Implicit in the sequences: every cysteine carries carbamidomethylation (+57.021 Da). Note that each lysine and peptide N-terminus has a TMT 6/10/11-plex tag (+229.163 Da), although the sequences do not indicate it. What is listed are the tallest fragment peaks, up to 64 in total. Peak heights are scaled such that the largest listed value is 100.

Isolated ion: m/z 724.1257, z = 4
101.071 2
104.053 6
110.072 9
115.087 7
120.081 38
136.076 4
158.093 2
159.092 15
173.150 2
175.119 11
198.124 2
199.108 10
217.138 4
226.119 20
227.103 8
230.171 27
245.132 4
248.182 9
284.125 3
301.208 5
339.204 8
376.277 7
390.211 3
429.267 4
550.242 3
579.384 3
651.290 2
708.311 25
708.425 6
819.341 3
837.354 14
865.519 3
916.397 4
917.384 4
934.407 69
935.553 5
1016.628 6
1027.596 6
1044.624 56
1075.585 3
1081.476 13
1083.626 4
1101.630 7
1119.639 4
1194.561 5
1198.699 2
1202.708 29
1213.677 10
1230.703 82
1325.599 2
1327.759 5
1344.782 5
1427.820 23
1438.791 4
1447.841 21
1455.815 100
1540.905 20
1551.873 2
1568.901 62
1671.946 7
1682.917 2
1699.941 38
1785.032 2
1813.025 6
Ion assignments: [(175.12, "y1 +R"), (390.21, "y3 +TN"), (550.24, "y4 +C"), (651.29, "y5 +T"), (708.31, "y6 +G"), (837.35, "y7 +E"), (934.41, "y8 +P"), (1081.48, "y9 +F"), (1194.56, "y10 +I"), (1325.60, "y11 +M"), (301.21, "b1 +A"), (429.27, "b2 +Q"), (1044.62, "b6"), (1230.70, "b7 +W"), (1327.76, "b8 +P"), (1455.82, "b9 +Q"), (1568.90, "b10 +I"), (1699.94, "b11 +M"), (1813.03, "b12 +I"), (158.09, "y1-NH3"), (819.34, "y7-H2O"), (916.40, "y8-H2O"), (917.38, "y8-NH3"), (1027.60, "b6-NH3"), (1213.68, "b7-NH3"), (1438.79, "b9-NH3"), (1551.87, "b10-NH3"), (1682.92, "b11-NH3"), (1016.63, "a6"), (1202.71, "a7"), (1427.82, "a9"), (1540.91, "a10"), (1671.95, "a11"), (1785.03, "a12"), (198.12, "PQ-CO internal"), (199.11, "PE-CO internal"), (217.14, "IM-CO internal"), (226.12, "PQ internal"), (227.10, "PE internal"), (245.13, "IM internal"), (284.13, "PEG internal"), (339.20, "PQI internal"), (101.07, "imm(Q)"), (104.05, "imm(M)"), (120.08, "imm(F)"), (159.09, "imm(W)"), (230.17, "whole tag")]
Interpretation: AQSNGKWPQIMIFPEGTCTNR
Assignment confidence: confident, 99%
Lower-ranked matches: none
Modified residues: only the fixed ones | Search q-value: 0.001 | Protein match: Lysophosphatidylcholine acyltransferase 1 (LPCAT1, Q8NF37) | Residues: 194-214 | Protein's organism: Homo sapiens | Neutral mass: 2892.474 Da

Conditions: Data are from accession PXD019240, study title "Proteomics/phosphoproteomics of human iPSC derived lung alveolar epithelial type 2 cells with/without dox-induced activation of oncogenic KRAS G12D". The biological source of the sample is Homo sapiens. Sample details: strain: iPSC line with NKX2-1 GFP and SFTPC tdTomato reporters; material: iPSC-derived alveolar epithelial type 2 cells; genotype: doxycycline-inducible KRAS G12D in AAVS1; extract: whole proteome; tmt mix: doxycycline vs vehicle. Digest: trypsin. Source instrument: Q Exactive HF-X. Fragment peaks have been charge-reduced to 1+ wherever their charge could be determined.